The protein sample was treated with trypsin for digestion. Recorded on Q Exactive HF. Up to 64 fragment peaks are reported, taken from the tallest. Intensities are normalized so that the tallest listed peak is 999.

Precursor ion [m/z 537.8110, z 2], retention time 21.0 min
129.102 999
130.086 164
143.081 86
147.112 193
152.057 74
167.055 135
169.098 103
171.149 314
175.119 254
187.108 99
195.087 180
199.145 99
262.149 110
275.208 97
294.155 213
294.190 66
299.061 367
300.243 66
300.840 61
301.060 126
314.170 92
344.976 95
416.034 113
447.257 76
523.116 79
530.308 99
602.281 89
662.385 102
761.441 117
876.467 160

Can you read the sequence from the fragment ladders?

Since the precursor at m/z 537.8110 has charge 2+, its neutral mass is 1073.607 Da.

Series: y; read from: C-terminus; start: water plus a proton (19.018):
y1 147.112: +128.094 = K
y2 275.208: +128.096 = K
y4 447.257: +172.049 = perhaps D + G (order unknown)
y6 662.385: +215.128 = perhaps K + S (order unknown)
y7 761.441: +99.056 = V
y8 876.467: +115.026 = D
Step from the last y ion to MH+: 198.15 = possibly V + V

The b series goes from the N-terminus, and its starting value is a proton (1.007):
b2 199.145: +198.138 = possibly V + V
b3 314.170: +115.025 = D

Result: [gap 198.138]DV[gap 215.128][gap 172.049]KK, incomplete where a mass is shown.

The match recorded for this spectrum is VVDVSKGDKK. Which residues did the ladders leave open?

VV weighs 198.137, for the gap of 198.138.
SK weighs 215.127, for the gap of 215.128.
GD weighs 172.048, for the gap of 172.049.
Calculated mass 1073.608 Da; observed 1073.607 Da.

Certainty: almost certain, 99%
Peaks accounted for:
| m/z | ion |
|---|---|
| 147.112 | y1 |
| 275.208 | y2 |
| 447.257 | y4 |
| 662.385 | y6 |
| 761.441 | y7 |
| 876.467 | y8 |
| 199.145 | b2 |
| 314.170 | b3 |
| 129.102 | y1-H2O |
| 130.086 | y1-NH3 |
| 171.149 | a2 |